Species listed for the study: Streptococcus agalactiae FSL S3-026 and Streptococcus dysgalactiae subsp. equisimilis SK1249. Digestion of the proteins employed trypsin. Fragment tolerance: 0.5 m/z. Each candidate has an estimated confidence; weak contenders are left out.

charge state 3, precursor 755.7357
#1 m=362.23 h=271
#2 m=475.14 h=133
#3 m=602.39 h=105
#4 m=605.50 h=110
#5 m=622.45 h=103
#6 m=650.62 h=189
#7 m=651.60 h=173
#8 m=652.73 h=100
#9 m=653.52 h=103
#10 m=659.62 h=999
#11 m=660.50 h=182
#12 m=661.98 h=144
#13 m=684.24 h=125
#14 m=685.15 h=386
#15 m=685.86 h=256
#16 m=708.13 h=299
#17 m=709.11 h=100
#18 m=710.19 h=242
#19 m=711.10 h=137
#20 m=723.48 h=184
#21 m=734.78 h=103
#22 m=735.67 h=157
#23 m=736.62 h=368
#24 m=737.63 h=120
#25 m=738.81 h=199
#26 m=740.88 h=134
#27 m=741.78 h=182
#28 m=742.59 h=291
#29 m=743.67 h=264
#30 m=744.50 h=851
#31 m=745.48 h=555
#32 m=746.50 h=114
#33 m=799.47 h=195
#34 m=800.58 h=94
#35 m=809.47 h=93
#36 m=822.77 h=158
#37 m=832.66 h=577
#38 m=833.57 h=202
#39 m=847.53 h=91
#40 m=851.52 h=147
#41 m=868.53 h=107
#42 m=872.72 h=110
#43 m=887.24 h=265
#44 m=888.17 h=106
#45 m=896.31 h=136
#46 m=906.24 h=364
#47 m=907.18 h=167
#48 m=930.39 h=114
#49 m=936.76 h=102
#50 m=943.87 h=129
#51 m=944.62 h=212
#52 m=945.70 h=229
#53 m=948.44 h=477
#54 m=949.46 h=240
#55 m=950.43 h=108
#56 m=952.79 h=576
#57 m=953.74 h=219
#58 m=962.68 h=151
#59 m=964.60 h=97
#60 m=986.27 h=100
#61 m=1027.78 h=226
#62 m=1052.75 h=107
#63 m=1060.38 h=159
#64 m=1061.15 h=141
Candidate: YLVQGSQATPQQIQTFLSQK
Posterior probability: 0.99
Modified residues: none | Formula: C101H161N27O32 | Error: +2.3 ppm | Matched intensity: 31% | Bond coverage: 11 of 19 | Observed mass: 2264.185 Da | Order taken from the database: Y1-V3, Q4-S6, Q7-A8, P10-Q12, S18-Q19
Annotation:
#1 m=362.23 h=271 y3
#2 m=475.14 h=133 y4
#3 m=602.39 h=105 unknown
#4 m=605.50 h=110 unknown
#5 m=622.45 h=103 y5
#6 m=650.62 h=189 unknown
#7 m=651.60 h=173 unknown
#8 m=652.73 h=100 unknown
#9 m=653.52 h=103 unknown
#10 m=659.62 h=999 y11(2+)
#11 m=660.50 h=182 unknown
#12 m=661.98 h=144 unknown
#13 m=684.24 h=125 unknown
#14 m=685.15 h=386 unknown
#15 m=685.86 h=256 unknown
#16 m=708.13 h=299 b13(2+)
#17 m=709.11 h=100 unknown
#18 m=710.19 h=242 y12(2+)
#19 m=711.10 h=137 unknown
#20 m=723.48 h=184 y6
#21 m=734.78 h=103 unknown
#22 m=735.67 h=157 unknown
#23 m=736.62 h=368 unknown
#24 m=737.63 h=120 unknown
#25 m=738.81 h=199 unknown
#26 m=740.88 h=134 unknown
#27 m=741.78 h=182 unknown
#28 m=742.59 h=291 unknown
#29 m=743.67 h=264 unknown
#30 m=744.50 h=851 unknown
#31 m=745.48 h=555 unknown
#32 m=746.50 h=114 unknown
#33 m=799.47 h=195 unknown
#34 m=800.58 h=94 unknown
#35 m=809.47 h=93 y14(2+)
#36 m=822.77 h=158 unknown
#37 m=832.66 h=577 unknown
#38 m=833.57 h=202 unknown
#39 m=847.53 h=91 b8
#40 m=851.52 h=147 y7
#41 m=868.53 h=107 unknown
#42 m=872.72 h=110 unknown
#43 m=887.24 h=265 unknown
#44 m=888.17 h=106 unknown
#45 m=896.31 h=136 unknown
#46 m=906.24 h=364 unknown
#47 m=907.18 h=167 unknown
#48 m=930.39 h=114 unknown
#49 m=936.76 h=102 unknown
#50 m=943.87 h=129 unknown
#51 m=944.62 h=212 unknown
#52 m=945.70 h=229 y17(2+)
#53 m=948.44 h=477 b9
#54 m=949.46 h=240 b9 isotope
#55 m=950.43 h=108 unknown
#56 m=952.79 h=576 b17(2+)
#57 m=953.74 h=219 unknown
#58 m=962.68 h=151 unknown
#59 m=964.60 h=97 y8
#60 m=986.27 h=100 unknown
#61 m=1027.78 h=226 unknown
#62 m=1052.75 h=107 unknown
#63 m=1060.38 h=159 b19(2+)
#64 m=1061.15 h=141 unknown